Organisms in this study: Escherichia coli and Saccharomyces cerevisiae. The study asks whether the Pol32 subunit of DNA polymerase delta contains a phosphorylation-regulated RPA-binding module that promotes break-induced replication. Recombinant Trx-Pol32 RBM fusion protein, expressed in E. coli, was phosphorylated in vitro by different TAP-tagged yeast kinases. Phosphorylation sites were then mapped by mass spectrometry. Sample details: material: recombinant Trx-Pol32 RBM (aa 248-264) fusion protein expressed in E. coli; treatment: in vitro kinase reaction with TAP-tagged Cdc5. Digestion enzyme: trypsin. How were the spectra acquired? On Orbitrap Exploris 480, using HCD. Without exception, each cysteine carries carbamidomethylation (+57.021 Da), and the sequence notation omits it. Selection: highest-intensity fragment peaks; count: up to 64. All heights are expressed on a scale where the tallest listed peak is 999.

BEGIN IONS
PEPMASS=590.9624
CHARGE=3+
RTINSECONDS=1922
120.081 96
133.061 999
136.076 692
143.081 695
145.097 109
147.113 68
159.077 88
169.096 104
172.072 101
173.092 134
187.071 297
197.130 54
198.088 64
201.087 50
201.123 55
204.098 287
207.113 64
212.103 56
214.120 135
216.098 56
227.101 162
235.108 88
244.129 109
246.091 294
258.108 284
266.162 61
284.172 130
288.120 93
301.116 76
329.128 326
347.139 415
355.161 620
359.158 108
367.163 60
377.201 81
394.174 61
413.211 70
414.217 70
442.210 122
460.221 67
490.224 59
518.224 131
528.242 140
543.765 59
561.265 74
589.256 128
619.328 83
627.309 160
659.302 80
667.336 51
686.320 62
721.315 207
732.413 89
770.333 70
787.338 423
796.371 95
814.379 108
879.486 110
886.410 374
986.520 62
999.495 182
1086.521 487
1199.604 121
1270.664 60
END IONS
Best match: AAATGEALSLVCVDEHK
Assignment confidence: secure, 99%
Modified residues: only the fixed ones | Calculated monoisotopic mass: 1769.8618 Da | Error: +2.0 ppm | Bonds covered: 13 of 16 | Source protein: ATP-dependent RNA helicase RhlE (rhlE, P25888) | Position in protein: 339-355 | Species: Escherichia coli | Observed mass: 1769.865 Da | Stretches of unproven order: T4-E6
Ion assignments: 143.081 (b2), 147.113 (y1), 207.113 (y3²⁺), 214.120 (b3), 244.129 (internal-AAT), 258.108 (internal-GEA), 266.162 (y2-H2O), 284.172 (y2), 288.120 (internal-TGE), 359.158 (internal-ATGE), 394.174 (y6²⁺), 413.211 (y3), 460.221 (internal-SLVC), 528.242 (y4), 543.765 (y9²⁺), 627.309 (y5), 667.336 (b8-H2O), 787.338 (y6), 886.410 (y7), 999.495 (y8), 1086.521 (y9), 1199.604 (y10), 1270.664 (y11)
Likely also present: NGEFIEITEK [z=2] - 172.072 (b2), 301.116 (b3), 377.201 (y3), 561.265 (b5), 619.328 (y5), 732.413 (y6), 879.486 (y7)